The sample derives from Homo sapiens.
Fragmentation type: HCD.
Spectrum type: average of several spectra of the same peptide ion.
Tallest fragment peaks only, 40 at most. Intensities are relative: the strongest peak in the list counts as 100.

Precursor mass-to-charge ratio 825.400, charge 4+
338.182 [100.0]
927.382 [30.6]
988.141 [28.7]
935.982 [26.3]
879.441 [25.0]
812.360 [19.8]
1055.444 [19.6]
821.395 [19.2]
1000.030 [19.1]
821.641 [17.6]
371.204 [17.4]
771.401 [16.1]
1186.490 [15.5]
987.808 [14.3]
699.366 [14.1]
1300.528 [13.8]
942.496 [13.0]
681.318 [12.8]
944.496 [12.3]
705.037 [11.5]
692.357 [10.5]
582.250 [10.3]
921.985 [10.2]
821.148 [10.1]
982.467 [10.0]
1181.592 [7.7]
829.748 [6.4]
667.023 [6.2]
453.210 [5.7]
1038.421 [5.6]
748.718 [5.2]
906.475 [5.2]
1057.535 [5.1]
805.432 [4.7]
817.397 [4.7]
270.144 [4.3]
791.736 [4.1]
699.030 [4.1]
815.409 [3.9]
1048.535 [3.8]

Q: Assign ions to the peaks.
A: 338.18 = y2 | 453.21 = y3 | 582.25 = y4 | 681.32 = y5 | 812.36 = y6 | 927.38 = y7 | 1055.44 = y8 | 1186.49 = y9 | 1300.53 = y10 | 371.20 = b3 | 942.50 = b8 | 771.40 = b13^2 | 879.44 = b15^2 | 935.98 = b16^2 | 1000.03 = b17^2 | 667.02 = b17^3 | 705.04 = b18^3 | 748.72 = b19^3 | 829.75 = b21^3 | 987.81 = b25^3 | 1038.42 = y8-NH3 | 1048.54 = b18-NH3^2 | 821.15 = p-NH3^4 | 821.40 = p-NH3^4 13C | 821.64 = p-NH3^4 13C2 | 988.14 = b25^3 13C

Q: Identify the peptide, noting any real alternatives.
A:
1. RVDQLKSDQSRLDSELKNMQDMVEDYR [99%]

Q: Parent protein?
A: Keratin, type II cytoskeletal 1 (KRT1, P04264), residues 241 to 267.